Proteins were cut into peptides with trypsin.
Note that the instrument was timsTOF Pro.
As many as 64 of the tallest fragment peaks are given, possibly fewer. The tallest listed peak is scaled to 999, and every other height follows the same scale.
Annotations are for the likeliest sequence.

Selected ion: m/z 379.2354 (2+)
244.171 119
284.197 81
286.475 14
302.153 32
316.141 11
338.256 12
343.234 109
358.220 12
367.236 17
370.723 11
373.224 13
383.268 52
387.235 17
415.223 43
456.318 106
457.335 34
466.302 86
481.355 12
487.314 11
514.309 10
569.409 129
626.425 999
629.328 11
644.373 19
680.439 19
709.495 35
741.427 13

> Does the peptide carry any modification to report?
No, none to report.

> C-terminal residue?
K, that is, lysine.

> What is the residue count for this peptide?
Residues: 7.

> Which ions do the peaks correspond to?
343.234  y3
456.318  y4
569.409  y5
626.425  y6
302.153  b3
514.309  b5
370.723  prec-NH3++
284.197  GLI internal
383.268  GLIV internal

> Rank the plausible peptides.
MGLIVPK (0.99)

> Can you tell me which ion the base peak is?
The ion y6 gives the peak at m/z 626.425; it corresponds to the last 6 residues (GLIVPK), charge 1+.

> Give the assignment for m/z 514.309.
mz=514.309; ion=b5; description=the first 5 residues (MGLIV), charge 1+